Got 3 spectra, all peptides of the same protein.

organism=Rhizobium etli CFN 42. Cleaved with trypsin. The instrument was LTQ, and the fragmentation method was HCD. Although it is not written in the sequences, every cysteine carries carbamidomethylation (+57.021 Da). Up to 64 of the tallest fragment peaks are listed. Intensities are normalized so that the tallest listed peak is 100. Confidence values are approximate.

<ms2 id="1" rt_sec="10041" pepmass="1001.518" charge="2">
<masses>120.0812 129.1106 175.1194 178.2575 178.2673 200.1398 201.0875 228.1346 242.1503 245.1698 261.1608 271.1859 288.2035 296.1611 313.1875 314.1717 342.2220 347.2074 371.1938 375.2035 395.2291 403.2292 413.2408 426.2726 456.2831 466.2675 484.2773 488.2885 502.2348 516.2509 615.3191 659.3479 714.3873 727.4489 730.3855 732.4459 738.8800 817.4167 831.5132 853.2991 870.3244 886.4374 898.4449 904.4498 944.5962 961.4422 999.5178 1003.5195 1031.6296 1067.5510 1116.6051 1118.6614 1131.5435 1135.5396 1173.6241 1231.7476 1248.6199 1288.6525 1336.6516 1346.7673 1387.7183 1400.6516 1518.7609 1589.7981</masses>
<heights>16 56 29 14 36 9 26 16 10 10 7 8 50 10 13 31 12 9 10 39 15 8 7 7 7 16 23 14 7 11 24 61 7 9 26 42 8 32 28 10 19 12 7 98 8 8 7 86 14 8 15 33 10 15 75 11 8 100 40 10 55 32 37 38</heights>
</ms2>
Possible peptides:
#1 EALVAMVDGLVSSAPSQATR, probability 99%
Identified fragments:
- y1, 175.1194
- y3, 347.2074
- y6, 659.3479
- y7, 730.3855
- y8, 817.4167
- y9, 904.4498
- y10, 1003.5195
- y11, 1116.6051
- y12, 1173.6241
- y13, 1288.6525
- y14, 1387.7183
- y15, 1518.7609
- y16, 1589.7981
- b2, 201.0875
- b3, 314.1717
- b4, 413.2408
- b5, 484.2773
- b6, 615.3191
- b7, 714.3873
- b9, 886.4374
- b10, 999.5178
- b3-H2O, 296.1611
- b4-H2O, 395.2291
- b5-H2O, 466.2675
- a5, 456.2831

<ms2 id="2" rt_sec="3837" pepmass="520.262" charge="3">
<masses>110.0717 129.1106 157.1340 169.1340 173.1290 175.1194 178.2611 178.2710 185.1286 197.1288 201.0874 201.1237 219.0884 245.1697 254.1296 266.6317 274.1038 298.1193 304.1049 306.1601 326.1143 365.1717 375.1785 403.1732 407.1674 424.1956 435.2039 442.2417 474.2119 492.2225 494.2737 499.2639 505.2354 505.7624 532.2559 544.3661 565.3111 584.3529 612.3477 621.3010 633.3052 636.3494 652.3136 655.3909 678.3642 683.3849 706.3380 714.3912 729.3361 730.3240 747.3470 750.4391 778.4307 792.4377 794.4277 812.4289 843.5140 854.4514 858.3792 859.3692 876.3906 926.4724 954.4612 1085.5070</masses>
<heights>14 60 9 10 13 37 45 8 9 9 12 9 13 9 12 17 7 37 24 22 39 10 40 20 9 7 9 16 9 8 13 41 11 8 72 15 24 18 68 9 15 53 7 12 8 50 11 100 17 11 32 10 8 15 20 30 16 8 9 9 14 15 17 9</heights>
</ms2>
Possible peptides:
#1 RAVDGLAENTPEMR, probability 99%
Identified fragments:
- y1, 175.1194
- y2, 306.1601
- y3, 435.2039
- y4, 532.2559
- y4++, 266.6317
- y5, 633.3052
- y6, 747.3470
- y7, 876.3906
- b4, 442.2417
- b5, 499.2639
- b6, 612.3477
- b7, 683.3849
- b8, 812.4289
- b9, 926.4724
- y6-H2O, 729.3361
- y6-NH3, 730.3240
- y6-H2O++, 365.1717
- y7-H2O, 858.3792
- y7-NH3, 859.3692
- a6, 584.3529
- a7, 655.3909

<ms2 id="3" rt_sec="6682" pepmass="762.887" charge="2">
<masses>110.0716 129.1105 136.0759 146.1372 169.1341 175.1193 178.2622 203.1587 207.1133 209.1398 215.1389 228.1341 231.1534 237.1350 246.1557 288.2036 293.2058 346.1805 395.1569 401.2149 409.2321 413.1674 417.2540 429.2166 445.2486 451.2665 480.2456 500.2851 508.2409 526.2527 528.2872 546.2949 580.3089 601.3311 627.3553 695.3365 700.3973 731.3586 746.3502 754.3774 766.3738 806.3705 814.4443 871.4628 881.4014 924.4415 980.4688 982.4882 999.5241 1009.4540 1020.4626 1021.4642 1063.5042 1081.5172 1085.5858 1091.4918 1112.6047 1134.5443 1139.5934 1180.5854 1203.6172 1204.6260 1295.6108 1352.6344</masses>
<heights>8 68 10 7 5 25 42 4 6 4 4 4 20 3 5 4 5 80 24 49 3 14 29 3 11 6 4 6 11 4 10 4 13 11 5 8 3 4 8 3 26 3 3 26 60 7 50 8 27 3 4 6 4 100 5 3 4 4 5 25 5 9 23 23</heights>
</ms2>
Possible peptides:
#1 [-17.0265]-QEATIQGNVTVPER, probability 99%
Identified fragments:
- y1, 175.1193
- y3, 401.2149
- y4, 500.2851
- y5, 601.3311
- y6, 700.3973
- y7, 814.4443
- y8, 871.4628
- y9, 999.5241
- y10, 1112.6047
- b4, 413.1674
- b5, 526.2527
- b9, 924.4415
- y9-NH3, 982.4882
- b4-H2O, 395.1569
- b5-H2O, 508.2409
- parent-NH3++, 754.3774

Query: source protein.
Hypothetical conserved protein (RHE_CH03343, Q2K4Y0).

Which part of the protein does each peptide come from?
RAVDGLAENTPEMR (10-23), EALVAMVDGLVSSAPSQATR (497-516), QEATIQGNVTVPER (680-693).

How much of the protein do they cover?
That is 48 of 828 residues, so 6%.